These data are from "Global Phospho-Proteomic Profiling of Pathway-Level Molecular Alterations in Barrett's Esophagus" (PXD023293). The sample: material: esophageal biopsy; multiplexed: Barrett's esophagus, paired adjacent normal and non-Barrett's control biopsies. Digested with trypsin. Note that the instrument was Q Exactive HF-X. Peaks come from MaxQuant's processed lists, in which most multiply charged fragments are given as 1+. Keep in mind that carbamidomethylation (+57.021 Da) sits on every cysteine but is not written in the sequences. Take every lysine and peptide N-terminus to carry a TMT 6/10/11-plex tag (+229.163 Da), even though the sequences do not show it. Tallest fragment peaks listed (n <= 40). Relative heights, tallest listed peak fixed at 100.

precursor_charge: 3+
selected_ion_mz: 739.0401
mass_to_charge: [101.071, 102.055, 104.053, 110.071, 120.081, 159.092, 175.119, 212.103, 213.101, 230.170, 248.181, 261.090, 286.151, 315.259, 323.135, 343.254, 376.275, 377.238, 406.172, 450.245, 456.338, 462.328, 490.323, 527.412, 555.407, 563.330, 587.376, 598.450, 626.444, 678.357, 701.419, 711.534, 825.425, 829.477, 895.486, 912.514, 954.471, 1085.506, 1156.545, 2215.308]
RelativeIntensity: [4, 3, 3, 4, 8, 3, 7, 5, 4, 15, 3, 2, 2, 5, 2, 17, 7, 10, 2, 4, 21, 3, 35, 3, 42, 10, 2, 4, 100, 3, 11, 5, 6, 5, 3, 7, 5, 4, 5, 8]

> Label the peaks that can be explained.
175.12 = y1, 450.25 = y3, 563.33 = y4, 678.36 = y5, 825.43 = y6, 954.47 = y7, 1085.51 = y8, 1156.55 = y9, 377.24 = b1, 490.32 = b2, 587.38 = b3, 701.42 = b4, 829.48 = b5, 286.15 = y2-NH3, 912.51 = b6-H2O, 462.33 = a2, 101.07 = immonium Q, 102.06 = immonium E, 104.05 = immonium M, 120.08 = immonium F, 230.17 = whole tag

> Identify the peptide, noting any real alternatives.
FIPNQTEAMEFDIFQR (high)

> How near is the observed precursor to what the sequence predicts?
With a calculated m/z of 739.0400, the error comes to +0.1 ppm.